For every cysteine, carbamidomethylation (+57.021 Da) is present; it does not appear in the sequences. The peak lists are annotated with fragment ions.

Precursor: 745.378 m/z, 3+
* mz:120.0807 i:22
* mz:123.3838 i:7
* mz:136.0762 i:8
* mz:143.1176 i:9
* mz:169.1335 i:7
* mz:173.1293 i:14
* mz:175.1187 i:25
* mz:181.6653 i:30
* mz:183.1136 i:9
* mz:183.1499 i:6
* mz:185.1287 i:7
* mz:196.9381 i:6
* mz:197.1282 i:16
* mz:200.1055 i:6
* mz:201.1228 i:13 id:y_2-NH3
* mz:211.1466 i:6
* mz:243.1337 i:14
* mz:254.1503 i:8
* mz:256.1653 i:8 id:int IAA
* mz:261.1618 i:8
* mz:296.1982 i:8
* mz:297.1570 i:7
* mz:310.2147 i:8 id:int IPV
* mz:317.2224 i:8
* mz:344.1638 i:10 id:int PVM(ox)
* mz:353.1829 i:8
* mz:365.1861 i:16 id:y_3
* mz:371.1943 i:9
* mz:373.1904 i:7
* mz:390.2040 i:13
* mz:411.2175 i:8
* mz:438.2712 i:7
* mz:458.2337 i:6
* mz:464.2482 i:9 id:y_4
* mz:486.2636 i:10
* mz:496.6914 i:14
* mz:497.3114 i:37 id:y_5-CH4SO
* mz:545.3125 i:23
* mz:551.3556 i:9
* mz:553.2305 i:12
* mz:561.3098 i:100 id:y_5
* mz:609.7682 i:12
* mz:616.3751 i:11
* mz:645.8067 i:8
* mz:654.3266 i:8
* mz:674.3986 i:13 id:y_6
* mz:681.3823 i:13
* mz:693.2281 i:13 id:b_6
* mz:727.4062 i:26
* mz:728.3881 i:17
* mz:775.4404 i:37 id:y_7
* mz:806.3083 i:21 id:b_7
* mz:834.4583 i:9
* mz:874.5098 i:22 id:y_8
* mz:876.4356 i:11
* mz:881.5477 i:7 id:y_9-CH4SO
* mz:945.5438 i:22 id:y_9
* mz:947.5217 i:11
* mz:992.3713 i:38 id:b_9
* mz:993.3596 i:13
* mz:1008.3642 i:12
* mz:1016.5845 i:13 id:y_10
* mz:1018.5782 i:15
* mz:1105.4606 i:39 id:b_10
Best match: MSDPDM(ox)IEGIIAAVTIPVM(ox)AK
Confidence in the match: toss-up, 50%
Next best: M(ox)SDPDMIEGIIAAVTIPVM(ox)AK - toss-up, 45%
Observed mass: 2233.112 Da

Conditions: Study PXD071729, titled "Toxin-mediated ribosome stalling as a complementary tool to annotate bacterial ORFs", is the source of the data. The sample was prepared from Mycobacterium tuberculosis H37Rv. Digested with trypsin. Measurements were performed with Orbitrap Eclipse as the instrument.